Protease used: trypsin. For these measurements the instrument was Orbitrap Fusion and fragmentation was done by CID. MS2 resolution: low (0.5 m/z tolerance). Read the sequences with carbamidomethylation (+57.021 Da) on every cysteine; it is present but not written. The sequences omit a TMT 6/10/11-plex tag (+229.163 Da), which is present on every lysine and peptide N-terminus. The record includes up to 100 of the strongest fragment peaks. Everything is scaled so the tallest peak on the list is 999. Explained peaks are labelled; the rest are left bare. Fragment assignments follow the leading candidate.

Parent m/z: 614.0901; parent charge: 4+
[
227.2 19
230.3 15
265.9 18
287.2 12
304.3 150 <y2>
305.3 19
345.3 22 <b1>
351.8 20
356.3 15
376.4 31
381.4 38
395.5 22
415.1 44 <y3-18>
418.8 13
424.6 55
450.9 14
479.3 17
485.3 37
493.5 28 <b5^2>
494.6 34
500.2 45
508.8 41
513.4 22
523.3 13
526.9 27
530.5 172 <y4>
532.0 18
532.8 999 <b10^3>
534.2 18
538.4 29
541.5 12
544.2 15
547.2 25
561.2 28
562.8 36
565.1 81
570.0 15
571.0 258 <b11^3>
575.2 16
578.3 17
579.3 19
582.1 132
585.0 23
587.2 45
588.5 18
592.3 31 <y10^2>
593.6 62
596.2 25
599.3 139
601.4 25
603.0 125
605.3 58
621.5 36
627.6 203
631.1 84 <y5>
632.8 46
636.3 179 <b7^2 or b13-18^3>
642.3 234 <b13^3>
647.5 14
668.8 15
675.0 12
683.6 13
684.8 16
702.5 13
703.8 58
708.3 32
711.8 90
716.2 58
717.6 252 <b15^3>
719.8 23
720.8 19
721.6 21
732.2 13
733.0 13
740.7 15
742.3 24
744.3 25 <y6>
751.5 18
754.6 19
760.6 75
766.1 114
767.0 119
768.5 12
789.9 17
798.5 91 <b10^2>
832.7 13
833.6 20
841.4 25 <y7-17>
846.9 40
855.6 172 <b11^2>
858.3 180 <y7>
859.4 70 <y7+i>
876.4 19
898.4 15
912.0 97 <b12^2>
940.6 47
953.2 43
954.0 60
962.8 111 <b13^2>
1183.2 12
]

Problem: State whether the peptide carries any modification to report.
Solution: No, none to report.

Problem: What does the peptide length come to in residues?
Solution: The peptide has 17 residues.

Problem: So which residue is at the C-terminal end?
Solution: The residue is arginine (R).

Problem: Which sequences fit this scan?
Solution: DKSPVREPIDNLTPEER
Posterior probability: 99%
Alternative assignments: none

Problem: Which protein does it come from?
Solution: RNA-binding protein 39 (RBM39, Q14498), residues 134 to 150.

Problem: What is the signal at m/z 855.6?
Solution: The peak at m/z 855.6 is b11^2: the first 11 residues (DKSPVREPIDN), charge 2+.